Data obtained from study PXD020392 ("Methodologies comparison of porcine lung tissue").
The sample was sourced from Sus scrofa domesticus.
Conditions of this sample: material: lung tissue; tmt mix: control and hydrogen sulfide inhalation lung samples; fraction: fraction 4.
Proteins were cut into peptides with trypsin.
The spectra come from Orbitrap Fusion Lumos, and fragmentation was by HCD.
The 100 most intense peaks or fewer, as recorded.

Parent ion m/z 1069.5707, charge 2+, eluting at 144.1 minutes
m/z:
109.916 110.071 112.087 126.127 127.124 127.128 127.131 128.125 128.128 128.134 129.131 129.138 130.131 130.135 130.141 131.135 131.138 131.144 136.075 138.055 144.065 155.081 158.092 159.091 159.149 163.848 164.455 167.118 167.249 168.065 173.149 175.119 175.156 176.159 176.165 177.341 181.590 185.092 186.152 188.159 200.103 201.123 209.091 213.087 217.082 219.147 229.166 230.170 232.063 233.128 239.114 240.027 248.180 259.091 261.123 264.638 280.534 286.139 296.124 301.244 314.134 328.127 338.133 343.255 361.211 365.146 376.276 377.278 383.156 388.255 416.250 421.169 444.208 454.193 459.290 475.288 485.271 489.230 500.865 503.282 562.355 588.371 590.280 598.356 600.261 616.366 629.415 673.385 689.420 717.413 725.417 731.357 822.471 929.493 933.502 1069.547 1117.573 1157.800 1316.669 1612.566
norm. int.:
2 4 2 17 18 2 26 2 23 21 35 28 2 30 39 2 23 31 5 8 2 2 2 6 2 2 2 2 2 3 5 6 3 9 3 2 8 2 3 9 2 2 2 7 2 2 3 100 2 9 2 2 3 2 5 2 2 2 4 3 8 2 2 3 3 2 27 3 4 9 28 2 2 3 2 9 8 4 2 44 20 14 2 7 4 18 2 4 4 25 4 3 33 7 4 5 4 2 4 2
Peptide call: [+229.1629]-WSITPDTSAQPYWK[+229.1629] 99%
Elemental formula: C95[13C]8H150N20[15N]2O27 | Monoisotopic mass: 2137.1250 Da | Share of listed intensity explained: 82% | Cleavages seen: 10 of 13 | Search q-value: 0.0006 | Residues the ladder does not order: P5-D6, T7-S8, A9-Q10
Peaks accounted for:
376.276,y1
562.355,y2
725.417,y3
822.471,y4
416.250,b1
503.282,b2
616.366,b3
717.413,b4
929.493,b6
1117.573,b8
1316.669,b10
933.502,y5-17
485.271,b2-18
598.356,b3-18
388.255,a1
475.288,a2
588.371,a3
689.420,a4
185.092,internal PD-28
200.103,internal AQ
201.123,internal SI
213.087,internal PD
217.082,internal DT
233.128,internal PY-28
261.123,internal PY
296.124,internal TPD-18
314.134,internal TPD
600.261,internal PDTSAQ
136.075,imm. Y
159.091,imm. W
230.170,cleaved tag
126.127,tag reporter
127.124,tag reporter
127.128,tag reporter
127.131,tag reporter
128.125,tag reporter
128.128,tag reporter
128.134,tag reporter
129.131,tag reporter
129.138,tag reporter
130.131,tag reporter
130.135,tag reporter
130.141,tag reporter
131.135,tag reporter
131.138,tag reporter
131.144,tag reporter
377.278,y1 M+1